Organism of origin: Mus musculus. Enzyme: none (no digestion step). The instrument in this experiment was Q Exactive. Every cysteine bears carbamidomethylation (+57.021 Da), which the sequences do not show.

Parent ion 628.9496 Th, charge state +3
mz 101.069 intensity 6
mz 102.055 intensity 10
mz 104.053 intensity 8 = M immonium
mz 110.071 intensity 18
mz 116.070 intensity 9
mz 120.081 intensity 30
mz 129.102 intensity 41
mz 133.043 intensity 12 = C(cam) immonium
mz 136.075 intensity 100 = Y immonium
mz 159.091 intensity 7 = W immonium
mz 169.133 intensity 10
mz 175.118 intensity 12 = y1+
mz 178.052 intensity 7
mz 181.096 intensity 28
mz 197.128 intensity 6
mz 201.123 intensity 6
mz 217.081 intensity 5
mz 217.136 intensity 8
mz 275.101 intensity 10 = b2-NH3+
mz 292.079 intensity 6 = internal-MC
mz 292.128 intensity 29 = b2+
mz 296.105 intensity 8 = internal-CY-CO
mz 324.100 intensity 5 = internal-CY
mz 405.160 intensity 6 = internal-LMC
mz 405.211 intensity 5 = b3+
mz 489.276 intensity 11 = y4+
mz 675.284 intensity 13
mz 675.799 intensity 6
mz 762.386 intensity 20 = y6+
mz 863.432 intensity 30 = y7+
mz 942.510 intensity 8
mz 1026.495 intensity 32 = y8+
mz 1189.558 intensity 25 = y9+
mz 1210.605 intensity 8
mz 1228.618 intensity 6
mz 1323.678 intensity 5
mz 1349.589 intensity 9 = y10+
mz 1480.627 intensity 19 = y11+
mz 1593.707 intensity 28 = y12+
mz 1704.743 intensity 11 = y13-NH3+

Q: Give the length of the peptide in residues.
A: The peptide has 14 residues.

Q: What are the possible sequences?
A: YQLMCYYTSWAKDR [99%]